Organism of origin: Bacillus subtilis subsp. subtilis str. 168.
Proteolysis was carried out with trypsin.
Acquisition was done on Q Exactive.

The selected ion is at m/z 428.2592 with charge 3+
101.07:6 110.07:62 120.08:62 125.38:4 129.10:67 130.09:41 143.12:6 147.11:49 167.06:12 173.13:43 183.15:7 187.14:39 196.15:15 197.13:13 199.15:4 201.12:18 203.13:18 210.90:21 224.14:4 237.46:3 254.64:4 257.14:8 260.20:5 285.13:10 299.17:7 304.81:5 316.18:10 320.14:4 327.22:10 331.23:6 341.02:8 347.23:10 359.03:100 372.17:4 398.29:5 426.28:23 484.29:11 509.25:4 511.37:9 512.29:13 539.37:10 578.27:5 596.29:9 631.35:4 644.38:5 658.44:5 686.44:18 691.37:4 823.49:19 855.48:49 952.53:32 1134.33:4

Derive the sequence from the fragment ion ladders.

Neutral precursor mass: 1281.756 Da, from m/z 428.2592 at charge 3+.

y series, read from the C-terminus, beginning at water plus a proton (19.018):
y1 147.11: +128.09 = K
y2 260.20: +113.09 = L/I
y3 331.23: +71.03 = A
What remains between the final y ion and the whole peptide (MH+)? 951.53 = residues not identified by this step

Here is the b series, read from the N-terminus and starting from a proton (1.007):
b? 327.22: +326.21 = residues not identified by this step
b? 426.28: +99.06 = V
b? 539.37: +113.09 = L/I
b? 686.44: +147.07 = F
b? 823.49: +137.05 = H
b? 952.53: +129.04 = E
The whole peptide (MH+ - H2O) lies 312.22 above the last b ion, matching residues not identified by this step

These singly charged ions give only part of the sequence: <gap 326.21>VLFHEALK. I and L are not distinguished.

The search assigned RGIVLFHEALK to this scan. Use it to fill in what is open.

326.21 = RGI (calculated 326.207)
Peptide mass: 1281.756 Da (calculated).

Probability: 99%
Matched peaks:
mz,ion
129.10,y1-H2O
110.07,imm(H)
120.08,imm(F)
147.11,y1
130.09,y1-NH3
952.53,b8
426.28,b4
823.49,b7
686.44,b6
512.29,b9^2
539.37,b5
327.22,b3
299.17,y5^2
331.23,y3
260.20,y2
658.44,a6
398.29,a4